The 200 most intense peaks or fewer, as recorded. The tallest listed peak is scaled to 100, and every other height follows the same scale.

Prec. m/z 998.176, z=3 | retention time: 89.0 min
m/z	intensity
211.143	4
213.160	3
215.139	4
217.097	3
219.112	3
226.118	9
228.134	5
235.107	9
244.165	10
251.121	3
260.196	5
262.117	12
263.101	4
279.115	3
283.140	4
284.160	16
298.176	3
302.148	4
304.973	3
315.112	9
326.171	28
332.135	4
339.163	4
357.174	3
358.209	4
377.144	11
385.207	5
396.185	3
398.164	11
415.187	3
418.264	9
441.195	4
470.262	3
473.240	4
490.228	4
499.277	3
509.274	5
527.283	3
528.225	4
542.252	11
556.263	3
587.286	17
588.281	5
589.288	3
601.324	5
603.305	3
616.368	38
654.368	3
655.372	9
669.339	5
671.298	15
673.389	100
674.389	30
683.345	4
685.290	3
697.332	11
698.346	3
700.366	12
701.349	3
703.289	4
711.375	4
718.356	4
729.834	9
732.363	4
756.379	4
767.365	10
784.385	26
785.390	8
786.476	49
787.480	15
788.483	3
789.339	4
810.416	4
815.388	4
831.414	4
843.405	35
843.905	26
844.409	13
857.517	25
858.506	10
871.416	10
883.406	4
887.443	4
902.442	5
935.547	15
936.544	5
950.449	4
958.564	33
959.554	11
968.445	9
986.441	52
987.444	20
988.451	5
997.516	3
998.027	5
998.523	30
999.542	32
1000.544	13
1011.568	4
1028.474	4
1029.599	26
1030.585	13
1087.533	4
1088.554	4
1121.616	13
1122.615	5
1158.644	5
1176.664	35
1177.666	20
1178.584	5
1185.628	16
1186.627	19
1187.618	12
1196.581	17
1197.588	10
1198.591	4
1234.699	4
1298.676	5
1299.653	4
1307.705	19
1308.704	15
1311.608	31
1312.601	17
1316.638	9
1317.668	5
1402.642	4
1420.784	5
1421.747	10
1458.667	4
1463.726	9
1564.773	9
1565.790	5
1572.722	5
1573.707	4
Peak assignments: TL internal at 215.139, FA internal at 219.112, NL internal at 228.134, DF-CO internal at 235.107, MF-CO internal at 251.121, y2 at 260.196, FN internal at 262.117, DF internal at 263.101, MF internal at 279.115, b3 at 284.160, PVT internal at 298.176, DPI internal at 326.171, DFN internal at 377.144, b4 at 385.207, y4 at 418.264, DPID internal at 441.195, PTGTL internal at 470.262, PIDF internal at 473.240, IDFN internal at 490.228, b6 at 556.263, PIDFN internal at 587.286, y6 at 616.368, y13++ at 654.368, y7-H2O at 655.372, b7 at 671.298, y7 at 673.389, y7 M+1 at 674.389, PIDFNL internal at 700.366, b8-NH3 at 767.365, b8 at 784.385, b8 M+1 at 785.390, y8 at 786.476, y8 M+1 at 787.480, y8 M+2 at 788.483, y9 at 857.517, b9 at 871.416, y10 at 958.564, b10-H2O at 968.445, b10 at 986.441, b10 M+1 at 987.444, b10 M+2 at 988.451, y11-H2O at 1011.568, y11 at 1029.599, y12-H2O at 1158.644, y12 at 1176.664, y12 M+1 at 1177.666, b12-H2O at 1178.584, b12 at 1196.581, b12 M+1 at 1197.588, b12 M+2 at 1198.591, y13 at 1307.705, y13 M+1 at 1308.704, b13 at 1311.608, b13 M+1 at 1312.601, y14 at 1420.784, b14 at 1458.667, b15 at 1572.722
Match: SPVTGNDISDPIDFNLMFATAIGPTGTLK, very likely
Elemental formula: C133H210N32O44S | Explained intensity: 60% | Backbone bonds with an ion: 21 of 28 | Order not shown by the fragments: S1-V3, G5-N6, P11-I12, P24-T25, G26-T27, L28-K29
Apparently also in the isolation window: IPQGDWIWPAIWM[+15.9949]LPR [z=2] - b2 at 211.143, b6 at 697.332, b7 at 810.416, y8 at 999.542, y9 at 1185.628

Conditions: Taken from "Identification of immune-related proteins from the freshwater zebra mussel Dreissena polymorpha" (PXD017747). Taxonomy: Dreissena polymorpha. Digestion of the proteins employed trypsin. These spectra were measured on Q Exactive HF.